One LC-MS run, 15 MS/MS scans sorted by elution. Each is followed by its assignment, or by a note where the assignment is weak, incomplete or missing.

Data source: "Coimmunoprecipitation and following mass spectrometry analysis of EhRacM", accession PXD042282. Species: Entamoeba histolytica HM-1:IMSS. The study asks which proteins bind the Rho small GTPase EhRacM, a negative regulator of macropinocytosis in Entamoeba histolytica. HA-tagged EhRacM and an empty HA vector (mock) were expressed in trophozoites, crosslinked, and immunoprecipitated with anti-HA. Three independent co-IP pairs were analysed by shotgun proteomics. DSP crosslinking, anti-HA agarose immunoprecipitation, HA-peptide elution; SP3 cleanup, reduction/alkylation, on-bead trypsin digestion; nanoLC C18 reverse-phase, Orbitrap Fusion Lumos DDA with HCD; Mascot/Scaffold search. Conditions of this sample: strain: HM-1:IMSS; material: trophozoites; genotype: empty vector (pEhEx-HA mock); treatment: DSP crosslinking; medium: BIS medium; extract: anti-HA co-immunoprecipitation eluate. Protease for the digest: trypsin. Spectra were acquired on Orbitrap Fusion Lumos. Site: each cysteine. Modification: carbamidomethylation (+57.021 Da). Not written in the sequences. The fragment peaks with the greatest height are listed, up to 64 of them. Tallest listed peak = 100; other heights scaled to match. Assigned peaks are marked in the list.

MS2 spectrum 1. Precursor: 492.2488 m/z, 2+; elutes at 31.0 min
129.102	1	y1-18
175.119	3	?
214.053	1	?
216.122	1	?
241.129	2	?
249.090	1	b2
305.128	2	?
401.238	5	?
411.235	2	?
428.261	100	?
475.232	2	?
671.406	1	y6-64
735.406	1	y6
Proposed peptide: TM(+15.99)IQIM(+15.99)SK (confidence 0.60)

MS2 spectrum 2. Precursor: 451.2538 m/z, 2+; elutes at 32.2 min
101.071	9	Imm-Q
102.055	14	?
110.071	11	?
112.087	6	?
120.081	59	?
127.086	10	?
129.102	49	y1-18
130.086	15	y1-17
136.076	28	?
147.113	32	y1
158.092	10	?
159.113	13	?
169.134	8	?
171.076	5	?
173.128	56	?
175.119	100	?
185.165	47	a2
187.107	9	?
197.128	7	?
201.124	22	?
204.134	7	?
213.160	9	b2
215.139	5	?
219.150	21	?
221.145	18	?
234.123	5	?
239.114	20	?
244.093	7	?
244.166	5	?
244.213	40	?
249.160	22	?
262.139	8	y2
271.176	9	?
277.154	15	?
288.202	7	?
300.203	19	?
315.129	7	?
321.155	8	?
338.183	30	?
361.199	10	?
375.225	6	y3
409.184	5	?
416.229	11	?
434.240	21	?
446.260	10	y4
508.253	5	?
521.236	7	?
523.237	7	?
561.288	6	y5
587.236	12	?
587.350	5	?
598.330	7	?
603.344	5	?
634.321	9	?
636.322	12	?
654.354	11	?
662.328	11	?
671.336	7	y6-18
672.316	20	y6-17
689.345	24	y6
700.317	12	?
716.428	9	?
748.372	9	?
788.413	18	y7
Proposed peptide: IVQDALDK (confidence 0.99)
Chemical formula: C39H68N10O14 | Matched intensity: 25%

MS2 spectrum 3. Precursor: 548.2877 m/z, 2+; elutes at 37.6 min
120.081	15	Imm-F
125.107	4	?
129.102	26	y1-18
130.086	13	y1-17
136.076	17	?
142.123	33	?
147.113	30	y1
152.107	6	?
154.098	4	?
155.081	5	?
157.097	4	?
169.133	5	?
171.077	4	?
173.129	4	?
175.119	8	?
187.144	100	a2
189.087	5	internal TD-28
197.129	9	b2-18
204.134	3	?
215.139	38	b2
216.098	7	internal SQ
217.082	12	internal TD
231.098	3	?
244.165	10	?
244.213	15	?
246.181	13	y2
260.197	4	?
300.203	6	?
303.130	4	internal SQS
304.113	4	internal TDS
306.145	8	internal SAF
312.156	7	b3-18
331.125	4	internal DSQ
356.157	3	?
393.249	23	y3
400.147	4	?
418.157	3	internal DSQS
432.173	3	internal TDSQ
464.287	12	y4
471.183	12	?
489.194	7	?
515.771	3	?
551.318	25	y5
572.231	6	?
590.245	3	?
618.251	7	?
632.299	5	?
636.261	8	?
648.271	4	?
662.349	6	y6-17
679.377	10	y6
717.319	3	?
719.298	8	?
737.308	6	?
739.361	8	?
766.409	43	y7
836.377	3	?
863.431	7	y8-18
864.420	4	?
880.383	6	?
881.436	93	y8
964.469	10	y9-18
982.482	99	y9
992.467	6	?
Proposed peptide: ITDSQSAFVK (confidence 0.99)
Chemical formula: C48H78N12O17 | Matched intensity: 72%

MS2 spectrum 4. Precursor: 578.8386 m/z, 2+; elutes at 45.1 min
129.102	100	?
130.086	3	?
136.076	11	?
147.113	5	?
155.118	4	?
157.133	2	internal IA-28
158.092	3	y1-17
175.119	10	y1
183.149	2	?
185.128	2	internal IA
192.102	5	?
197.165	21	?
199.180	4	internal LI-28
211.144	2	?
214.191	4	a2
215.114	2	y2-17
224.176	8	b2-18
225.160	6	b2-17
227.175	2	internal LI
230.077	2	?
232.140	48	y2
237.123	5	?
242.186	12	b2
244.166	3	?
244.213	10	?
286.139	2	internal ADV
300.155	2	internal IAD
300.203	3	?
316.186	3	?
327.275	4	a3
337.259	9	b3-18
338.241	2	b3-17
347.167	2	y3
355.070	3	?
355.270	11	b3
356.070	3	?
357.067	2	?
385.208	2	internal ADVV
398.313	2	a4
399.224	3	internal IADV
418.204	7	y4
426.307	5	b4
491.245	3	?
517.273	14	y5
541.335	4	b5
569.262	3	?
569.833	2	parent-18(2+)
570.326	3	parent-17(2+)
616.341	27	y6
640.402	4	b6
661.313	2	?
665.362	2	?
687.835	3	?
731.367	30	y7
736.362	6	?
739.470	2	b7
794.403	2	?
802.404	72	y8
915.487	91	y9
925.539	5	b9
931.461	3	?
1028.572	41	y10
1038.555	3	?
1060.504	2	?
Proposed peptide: KLIADVVADGR (confidence 0.99)
Chemical formula: C50H89N15O16 | Matched intensity: 67%

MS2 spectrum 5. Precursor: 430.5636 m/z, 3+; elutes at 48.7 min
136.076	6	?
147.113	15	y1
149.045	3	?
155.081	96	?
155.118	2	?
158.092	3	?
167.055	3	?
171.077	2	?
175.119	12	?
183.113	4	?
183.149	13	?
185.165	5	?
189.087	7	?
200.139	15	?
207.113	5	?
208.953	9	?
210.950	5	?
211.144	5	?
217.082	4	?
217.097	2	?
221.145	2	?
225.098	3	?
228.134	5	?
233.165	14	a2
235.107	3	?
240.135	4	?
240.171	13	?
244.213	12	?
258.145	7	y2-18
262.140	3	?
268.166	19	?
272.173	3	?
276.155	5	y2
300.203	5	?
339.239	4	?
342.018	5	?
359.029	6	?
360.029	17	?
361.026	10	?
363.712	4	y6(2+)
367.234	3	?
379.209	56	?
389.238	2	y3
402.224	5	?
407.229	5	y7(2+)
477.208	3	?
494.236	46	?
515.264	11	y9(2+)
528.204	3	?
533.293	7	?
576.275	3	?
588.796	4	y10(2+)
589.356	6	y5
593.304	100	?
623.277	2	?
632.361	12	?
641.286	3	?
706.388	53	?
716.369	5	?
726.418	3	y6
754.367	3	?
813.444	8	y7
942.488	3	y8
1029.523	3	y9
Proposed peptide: LFSESHSLLEK (confidence 0.90)
Chemical formula: C58H92N14O19 | Matched intensity: 13%
Likely co-fragmented peptide: GPIVDGFR, 2+, precursor 430.74. Ions: b2 155.081, y1 175.119, b3 268.166, b4 367.234, y3 379.209, y4 494.236, y5 593.304, y6 706.388

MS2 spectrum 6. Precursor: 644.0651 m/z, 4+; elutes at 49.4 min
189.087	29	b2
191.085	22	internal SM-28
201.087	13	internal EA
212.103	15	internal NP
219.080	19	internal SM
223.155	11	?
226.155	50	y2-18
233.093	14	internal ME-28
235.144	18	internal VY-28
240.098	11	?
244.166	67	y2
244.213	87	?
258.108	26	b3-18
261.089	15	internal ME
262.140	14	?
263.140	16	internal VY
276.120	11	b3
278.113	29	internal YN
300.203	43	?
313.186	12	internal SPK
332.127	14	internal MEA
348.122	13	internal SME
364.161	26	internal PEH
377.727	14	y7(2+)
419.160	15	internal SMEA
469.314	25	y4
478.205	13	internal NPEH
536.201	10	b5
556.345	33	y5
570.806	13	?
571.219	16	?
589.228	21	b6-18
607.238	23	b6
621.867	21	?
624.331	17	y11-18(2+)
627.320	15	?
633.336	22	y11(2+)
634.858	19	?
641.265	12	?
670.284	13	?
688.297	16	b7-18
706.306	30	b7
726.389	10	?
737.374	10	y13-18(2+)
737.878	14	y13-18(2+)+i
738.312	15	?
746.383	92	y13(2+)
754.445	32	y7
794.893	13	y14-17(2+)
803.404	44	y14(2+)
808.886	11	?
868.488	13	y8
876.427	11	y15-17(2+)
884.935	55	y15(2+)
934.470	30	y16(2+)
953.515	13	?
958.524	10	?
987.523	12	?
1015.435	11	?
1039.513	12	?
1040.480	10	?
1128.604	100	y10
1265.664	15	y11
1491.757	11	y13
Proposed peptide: TSSMEAVVYNPEHPYNPTSPKPK (confidence 0.99)
Chemical formula: C114H173N29O37S | Matched intensity: 74%

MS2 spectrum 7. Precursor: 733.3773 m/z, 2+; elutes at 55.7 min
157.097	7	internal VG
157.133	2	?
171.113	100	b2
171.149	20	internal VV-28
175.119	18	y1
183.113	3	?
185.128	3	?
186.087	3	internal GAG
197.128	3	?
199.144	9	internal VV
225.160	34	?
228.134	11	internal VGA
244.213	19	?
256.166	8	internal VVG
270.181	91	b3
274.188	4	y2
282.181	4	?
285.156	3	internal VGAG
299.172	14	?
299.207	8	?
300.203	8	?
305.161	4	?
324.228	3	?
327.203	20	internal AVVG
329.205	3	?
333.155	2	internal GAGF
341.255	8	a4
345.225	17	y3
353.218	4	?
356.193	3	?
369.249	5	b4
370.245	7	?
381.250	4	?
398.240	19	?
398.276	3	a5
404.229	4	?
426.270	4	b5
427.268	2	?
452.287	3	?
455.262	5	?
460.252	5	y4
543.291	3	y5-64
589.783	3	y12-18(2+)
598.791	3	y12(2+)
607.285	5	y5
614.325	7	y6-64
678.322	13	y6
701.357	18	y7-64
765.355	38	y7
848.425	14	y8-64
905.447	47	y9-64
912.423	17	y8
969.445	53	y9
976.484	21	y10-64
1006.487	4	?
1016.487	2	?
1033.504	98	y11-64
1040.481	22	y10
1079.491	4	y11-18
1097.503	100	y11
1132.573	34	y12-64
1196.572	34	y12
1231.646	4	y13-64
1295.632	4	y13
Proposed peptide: VAVVGAGFSAM(+15.99)DAVR (confidence 0.99)
Chemical formula: C63H104N18O20S | Matched intensity: 84%

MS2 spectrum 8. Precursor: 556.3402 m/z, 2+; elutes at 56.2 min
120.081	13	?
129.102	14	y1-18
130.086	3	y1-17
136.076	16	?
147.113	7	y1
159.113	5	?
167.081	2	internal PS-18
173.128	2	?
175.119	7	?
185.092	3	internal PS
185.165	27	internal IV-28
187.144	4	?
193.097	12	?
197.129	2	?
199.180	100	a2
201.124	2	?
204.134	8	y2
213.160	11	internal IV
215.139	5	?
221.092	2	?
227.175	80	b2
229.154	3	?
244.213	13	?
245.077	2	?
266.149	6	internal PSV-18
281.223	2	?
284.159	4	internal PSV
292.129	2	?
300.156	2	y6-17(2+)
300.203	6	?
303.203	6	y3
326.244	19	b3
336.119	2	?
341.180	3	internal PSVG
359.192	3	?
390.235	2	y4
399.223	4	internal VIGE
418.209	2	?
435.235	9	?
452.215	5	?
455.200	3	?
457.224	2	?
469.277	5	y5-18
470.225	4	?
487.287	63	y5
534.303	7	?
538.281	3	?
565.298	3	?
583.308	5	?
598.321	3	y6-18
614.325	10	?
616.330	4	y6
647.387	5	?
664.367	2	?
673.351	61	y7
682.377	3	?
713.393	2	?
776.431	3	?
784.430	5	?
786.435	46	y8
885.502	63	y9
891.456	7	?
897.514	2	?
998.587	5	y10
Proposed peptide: IIVIGEPSVGK (confidence 0.99)
Chemical formula: C51H90N12O15 | Matched intensity: 75%

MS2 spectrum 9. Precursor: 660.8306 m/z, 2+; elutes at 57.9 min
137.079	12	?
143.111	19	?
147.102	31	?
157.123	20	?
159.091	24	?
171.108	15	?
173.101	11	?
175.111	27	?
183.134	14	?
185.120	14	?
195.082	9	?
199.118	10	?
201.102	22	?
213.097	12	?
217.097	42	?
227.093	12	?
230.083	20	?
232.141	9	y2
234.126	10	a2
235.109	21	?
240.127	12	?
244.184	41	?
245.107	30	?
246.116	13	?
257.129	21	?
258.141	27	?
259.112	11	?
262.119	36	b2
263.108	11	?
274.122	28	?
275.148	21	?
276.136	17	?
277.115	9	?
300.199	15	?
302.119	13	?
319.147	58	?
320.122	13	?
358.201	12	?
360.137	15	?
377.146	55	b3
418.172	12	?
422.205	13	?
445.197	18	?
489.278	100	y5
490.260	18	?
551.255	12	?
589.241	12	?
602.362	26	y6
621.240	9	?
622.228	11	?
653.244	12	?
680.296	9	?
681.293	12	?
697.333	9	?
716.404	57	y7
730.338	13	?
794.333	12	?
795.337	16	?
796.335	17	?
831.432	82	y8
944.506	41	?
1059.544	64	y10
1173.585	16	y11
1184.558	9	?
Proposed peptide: FNDLDNIGISGR (confidence 0.99)
Chemical formula: C56H89N17O20 | Matched intensity: 32%

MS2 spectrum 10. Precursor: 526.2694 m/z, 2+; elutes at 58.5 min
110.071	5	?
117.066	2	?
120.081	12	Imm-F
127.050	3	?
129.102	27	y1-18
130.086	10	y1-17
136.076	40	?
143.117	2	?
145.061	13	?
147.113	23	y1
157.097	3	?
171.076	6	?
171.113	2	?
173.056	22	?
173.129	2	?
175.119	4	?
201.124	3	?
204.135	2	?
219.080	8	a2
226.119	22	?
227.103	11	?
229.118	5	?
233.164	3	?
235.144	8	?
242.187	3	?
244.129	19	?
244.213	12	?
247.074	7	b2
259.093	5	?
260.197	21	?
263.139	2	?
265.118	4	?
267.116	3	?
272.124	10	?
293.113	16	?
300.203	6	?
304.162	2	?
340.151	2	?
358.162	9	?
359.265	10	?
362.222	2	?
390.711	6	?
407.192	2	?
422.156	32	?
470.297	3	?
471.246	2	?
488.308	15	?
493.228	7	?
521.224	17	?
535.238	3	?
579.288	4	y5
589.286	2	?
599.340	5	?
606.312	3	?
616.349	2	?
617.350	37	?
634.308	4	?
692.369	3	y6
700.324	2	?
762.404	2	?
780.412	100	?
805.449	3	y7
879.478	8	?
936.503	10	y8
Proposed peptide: DMLIGNNFK (confidence 0.90)
Chemical formula: C46H74N12O14S | Matched intensity: 16%

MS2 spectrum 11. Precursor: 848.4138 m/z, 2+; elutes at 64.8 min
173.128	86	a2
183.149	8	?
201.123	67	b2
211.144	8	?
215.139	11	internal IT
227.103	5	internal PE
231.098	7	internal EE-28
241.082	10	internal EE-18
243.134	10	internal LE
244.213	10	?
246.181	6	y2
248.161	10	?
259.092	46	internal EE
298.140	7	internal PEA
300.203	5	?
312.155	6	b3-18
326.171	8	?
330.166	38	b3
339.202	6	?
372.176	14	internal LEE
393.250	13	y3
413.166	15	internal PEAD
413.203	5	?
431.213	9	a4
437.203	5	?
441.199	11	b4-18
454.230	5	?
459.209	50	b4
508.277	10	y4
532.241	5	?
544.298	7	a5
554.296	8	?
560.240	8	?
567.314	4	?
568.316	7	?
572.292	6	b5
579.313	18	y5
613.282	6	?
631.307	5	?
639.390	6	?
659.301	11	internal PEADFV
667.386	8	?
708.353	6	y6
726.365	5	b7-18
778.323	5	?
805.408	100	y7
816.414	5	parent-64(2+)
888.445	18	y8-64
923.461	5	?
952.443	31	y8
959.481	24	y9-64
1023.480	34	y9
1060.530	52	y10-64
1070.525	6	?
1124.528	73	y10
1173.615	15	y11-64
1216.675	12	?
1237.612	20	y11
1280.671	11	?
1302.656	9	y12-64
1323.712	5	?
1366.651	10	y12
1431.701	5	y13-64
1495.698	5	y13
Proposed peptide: SLEEITAM(+15.99)PEADFVK (confidence 0.99)
Chemical formula: C74H118N16O27S | Matched intensity: 84%

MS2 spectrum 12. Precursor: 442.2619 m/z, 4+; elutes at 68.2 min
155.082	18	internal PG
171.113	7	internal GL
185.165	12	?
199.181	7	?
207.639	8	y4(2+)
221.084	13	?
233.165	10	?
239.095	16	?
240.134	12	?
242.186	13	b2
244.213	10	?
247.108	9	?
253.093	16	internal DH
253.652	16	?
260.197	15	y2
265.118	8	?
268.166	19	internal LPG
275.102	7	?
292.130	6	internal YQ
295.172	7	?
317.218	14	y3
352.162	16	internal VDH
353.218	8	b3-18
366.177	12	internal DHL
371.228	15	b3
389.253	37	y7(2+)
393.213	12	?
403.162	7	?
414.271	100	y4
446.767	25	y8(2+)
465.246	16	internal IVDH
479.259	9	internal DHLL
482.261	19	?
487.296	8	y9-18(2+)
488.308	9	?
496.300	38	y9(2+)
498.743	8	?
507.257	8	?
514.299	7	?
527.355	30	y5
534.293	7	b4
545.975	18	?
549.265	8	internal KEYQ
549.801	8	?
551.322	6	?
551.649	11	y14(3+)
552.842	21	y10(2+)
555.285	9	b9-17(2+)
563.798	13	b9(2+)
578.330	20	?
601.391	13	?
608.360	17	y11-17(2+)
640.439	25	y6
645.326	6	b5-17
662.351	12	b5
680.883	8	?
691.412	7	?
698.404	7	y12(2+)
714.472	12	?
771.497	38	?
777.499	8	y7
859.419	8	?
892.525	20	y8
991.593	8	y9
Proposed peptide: IKEYQIVDHLLPGLK (confidence 0.99)
Chemical formula: C83H136N20O22 | Matched intensity: 64%

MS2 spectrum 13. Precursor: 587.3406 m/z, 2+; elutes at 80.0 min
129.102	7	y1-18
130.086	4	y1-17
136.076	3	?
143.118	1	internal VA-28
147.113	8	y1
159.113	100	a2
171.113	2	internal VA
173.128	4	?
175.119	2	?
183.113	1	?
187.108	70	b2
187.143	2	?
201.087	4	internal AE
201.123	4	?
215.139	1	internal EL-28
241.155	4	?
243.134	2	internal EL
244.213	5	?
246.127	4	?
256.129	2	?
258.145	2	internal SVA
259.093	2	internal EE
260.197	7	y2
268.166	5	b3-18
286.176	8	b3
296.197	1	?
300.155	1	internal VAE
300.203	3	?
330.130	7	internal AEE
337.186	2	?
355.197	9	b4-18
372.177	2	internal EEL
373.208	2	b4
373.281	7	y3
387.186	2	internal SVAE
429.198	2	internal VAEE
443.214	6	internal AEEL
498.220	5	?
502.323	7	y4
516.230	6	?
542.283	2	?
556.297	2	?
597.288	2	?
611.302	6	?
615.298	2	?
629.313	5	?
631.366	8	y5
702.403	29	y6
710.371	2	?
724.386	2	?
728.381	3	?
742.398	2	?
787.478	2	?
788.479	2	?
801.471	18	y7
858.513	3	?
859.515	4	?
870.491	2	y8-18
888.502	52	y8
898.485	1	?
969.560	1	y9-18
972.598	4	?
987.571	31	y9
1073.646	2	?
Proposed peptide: SVVSVAEELLK (confidence 0.99)
Chemical formula: C52H92N12O18 | Matched intensity: 82%

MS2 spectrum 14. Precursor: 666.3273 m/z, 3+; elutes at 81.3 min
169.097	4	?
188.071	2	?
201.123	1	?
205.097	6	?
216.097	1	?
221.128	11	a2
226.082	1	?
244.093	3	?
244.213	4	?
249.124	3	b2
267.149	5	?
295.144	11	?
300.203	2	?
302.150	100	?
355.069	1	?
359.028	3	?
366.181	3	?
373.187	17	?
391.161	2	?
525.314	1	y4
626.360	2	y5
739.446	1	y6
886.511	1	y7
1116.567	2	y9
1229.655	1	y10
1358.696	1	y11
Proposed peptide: TFNEFELDDFLTHQLK (confidence 0.90)
Chemical formula: C92H133N21O29 | Matched intensity: 13%

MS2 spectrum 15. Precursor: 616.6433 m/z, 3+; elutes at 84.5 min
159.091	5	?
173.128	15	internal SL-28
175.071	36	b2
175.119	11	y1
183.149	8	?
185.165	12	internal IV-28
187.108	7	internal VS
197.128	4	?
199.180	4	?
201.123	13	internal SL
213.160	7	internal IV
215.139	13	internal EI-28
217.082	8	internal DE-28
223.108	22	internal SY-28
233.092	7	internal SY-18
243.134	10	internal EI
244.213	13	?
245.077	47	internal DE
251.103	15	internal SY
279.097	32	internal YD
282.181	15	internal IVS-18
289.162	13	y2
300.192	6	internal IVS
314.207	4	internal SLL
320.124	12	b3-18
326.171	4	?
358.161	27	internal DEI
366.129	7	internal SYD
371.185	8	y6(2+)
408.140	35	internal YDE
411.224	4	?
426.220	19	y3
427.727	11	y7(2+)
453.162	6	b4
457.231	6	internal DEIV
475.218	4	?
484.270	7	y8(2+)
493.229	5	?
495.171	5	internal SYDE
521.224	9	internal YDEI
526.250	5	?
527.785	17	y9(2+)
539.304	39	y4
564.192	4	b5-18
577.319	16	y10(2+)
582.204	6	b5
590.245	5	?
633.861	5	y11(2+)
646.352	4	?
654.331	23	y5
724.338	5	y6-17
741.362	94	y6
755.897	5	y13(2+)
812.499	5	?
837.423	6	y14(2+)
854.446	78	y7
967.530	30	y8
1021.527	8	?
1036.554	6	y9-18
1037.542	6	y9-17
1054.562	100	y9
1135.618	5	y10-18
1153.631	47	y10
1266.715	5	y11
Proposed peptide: SSYDEIVSLLSDLHNR (confidence 0.99)
Chemical formula: C79H126N22O29 | Matched intensity: 92%